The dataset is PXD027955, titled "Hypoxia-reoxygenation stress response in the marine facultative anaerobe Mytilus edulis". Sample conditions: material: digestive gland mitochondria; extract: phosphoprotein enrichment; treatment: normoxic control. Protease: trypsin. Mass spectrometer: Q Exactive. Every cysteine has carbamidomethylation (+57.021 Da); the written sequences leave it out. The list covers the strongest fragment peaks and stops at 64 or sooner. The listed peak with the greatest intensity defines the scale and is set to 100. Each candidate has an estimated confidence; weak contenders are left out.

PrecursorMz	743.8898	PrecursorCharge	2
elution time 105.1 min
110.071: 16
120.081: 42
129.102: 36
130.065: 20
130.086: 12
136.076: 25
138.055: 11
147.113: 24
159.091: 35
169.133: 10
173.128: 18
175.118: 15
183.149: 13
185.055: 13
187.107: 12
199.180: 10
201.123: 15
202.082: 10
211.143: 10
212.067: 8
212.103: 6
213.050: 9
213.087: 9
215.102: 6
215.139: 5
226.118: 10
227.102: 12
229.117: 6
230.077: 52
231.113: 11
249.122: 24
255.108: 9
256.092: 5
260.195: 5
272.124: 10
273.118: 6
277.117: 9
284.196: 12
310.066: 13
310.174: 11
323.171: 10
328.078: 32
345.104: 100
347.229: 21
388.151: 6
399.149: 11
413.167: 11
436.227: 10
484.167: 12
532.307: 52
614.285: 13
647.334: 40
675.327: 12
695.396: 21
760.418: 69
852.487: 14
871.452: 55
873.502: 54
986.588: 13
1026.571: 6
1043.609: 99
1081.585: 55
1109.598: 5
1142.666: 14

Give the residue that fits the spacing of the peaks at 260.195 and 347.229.
For a gap of 87.034, the match is serine (S), with residue mass 87.032.

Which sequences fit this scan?
DNDVGLIIDGQSLK
ID confidence: firm, 99%

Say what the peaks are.
345.104 = b3, 1043.609 = y10, 760.418 = y7, 873.502 = y8, 230.077 = b2, 532.307 = y5, 647.334 = y6, 129.102 = y1-H2O, 328.078 = b3-NH3, 147.113 = y1, 347.229 = y3, 173.128 = int SL-CO, 201.123 = int SL, 1142.666 = y11, 986.588 = y9, 130.086 = y1-NH3, 484.167 = b5-NH3, 187.107 = int DV-CO, 284.196 = int GLI, 202.082 = a2, 272.124 = int DVG, 255.108 = int GQS-H2O, 213.050 = b2-NH3, 212.067 = b2-H2O, 273.118 = int GQS, 215.102 = int DV, 229.117 = int ID, 260.195 = y2

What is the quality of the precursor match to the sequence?
Compared with the calculated m/z (743.8910), the error amounts to -1.6 ppm.

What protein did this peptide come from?
Phospholipid-transporting ATPase (MEDL_10727, A0A8S3QKG6), residues 728 to 741 (shared; other genes: 1).

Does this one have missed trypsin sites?
No, none.

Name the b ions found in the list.
b2 and b3.